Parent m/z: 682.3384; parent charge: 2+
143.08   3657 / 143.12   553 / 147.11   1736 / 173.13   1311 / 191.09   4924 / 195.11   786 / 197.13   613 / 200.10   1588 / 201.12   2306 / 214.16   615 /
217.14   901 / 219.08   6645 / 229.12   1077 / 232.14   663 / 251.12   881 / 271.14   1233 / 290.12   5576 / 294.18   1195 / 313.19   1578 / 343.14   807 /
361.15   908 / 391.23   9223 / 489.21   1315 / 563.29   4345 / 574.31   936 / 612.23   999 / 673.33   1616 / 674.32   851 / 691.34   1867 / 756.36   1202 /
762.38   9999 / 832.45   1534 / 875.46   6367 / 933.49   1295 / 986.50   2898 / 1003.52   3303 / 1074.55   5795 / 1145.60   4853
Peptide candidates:
* SMAAQLAQGDPFK	99%
Modifications: none
Formula: C59H94N16O19S
Share of listed intensity explained: 84%
Fragment assignments:
  147.11 y1
  294.18 y2
  391.23 y3
  563.29 y5
  691.34 y6
  762.38 y7
  875.46 y8
  1003.52 y9
  1074.55 y10
  1145.60 y11
  219.08 b2
  290.12 b3
  361.15 b4
  489.21 b5
  673.33 b7
  674.32 y6-NH3
  986.50 y9-NH3
  343.14 b4-H2O
  191.09 a2
  143.08 int. AA
  200.10 int. AQ
  271.14 int. AAQ
  313.19 int. AQL

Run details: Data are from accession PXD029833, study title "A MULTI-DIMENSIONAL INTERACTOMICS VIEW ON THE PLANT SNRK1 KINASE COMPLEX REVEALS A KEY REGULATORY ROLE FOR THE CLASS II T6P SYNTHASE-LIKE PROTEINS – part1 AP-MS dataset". organism=Arabidopsis thaliana. Peptides were generated by digestion with trypsin.